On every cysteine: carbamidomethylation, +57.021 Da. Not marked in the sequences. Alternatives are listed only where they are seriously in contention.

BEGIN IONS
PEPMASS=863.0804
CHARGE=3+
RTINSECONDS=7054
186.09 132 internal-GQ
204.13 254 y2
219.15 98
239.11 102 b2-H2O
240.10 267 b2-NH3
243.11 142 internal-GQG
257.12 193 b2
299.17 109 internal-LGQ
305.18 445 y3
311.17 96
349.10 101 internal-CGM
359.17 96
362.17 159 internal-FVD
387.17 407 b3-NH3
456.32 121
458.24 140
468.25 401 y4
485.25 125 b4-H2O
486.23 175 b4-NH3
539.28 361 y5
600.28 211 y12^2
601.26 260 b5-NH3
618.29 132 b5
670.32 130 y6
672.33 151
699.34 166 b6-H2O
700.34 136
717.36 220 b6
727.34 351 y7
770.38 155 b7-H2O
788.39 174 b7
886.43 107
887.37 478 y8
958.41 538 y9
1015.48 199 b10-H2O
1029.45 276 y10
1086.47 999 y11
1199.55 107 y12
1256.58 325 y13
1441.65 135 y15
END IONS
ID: QQFVDVATGSLGQGLGAACGMAYTGK
Match probability: 99%
Modifications: only the fixed ones
Molecular formula: C110H175N31O37S2
Mass error: -0.5 ppm
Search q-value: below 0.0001
Stretches of unproven order: F3-D5, T8-L11, G12-Q13, G25-K26

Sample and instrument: The material is from Dicentrarchus labrax. The sample: material: liver; time: 85 days of feeding. Cleavage enzyme: trypsin. The instrument was Q Exactive.